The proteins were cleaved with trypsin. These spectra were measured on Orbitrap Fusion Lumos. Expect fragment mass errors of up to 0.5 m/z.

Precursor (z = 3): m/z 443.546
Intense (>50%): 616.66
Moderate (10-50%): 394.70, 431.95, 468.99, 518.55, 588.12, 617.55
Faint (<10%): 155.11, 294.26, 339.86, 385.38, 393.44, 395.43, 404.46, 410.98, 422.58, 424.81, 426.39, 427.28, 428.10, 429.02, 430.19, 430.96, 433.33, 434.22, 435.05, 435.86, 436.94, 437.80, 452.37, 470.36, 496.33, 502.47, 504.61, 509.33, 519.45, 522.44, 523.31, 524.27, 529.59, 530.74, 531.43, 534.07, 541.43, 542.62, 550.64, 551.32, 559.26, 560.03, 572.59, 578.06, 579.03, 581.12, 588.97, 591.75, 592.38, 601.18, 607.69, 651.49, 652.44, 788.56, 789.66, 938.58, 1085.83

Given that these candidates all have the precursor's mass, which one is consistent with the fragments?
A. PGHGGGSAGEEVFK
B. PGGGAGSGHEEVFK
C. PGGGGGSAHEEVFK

Final answer: C, PGGGGGSAHEEVFK. Series b and y, matched ions: 15 for A, 17 for B and 20 for C.

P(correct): 0.99
Fragment annotation: 294.26 (y2) | 522.44 (y4) | 651.49 (y5) | 788.56 (y6) | 394.70 (y6(2+)) | 588.12 (y12(2+)) | 616.66 (y13(2+)) | 470.36 (b7) | 541.43 (b8) | 339.86 (b9(2+)) | 404.46 (b10(2+)) | 468.99 (b11(2+)) | 518.55 (b12(2+)) | 523.31 (b8-18) | 437.80 (precursor-18(3+)) | 524.27 (b8-18 M+1) | 652.44 (y5 M+1) | 789.66 (y6 M+1)